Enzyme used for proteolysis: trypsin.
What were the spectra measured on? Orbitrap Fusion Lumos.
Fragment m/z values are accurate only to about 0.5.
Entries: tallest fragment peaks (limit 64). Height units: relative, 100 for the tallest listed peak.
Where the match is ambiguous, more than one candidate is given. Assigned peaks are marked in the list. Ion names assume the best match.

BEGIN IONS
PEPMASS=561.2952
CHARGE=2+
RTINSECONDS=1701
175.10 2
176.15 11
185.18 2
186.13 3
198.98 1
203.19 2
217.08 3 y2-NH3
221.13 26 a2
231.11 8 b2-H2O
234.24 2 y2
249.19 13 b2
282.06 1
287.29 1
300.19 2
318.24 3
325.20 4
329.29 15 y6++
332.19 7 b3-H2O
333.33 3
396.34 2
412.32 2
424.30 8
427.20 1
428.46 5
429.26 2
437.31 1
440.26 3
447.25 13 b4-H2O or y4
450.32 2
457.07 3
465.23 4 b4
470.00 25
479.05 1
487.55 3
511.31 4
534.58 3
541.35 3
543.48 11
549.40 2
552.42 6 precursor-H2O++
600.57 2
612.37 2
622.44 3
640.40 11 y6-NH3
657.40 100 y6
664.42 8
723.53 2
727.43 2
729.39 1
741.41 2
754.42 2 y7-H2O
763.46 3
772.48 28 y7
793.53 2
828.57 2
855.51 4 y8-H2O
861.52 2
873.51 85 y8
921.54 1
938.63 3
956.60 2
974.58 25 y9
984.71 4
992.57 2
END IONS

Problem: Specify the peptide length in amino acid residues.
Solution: It contains 10 residues.

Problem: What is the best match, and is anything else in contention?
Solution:
1) FTTDPINVSK [99%]

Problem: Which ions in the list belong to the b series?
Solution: b2 and b4.

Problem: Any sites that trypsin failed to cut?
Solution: No missed cleavages.

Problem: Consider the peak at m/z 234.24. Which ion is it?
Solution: m/z 234.24 is assigned as y2, that is, the last 2 residues (SK), charge 1+.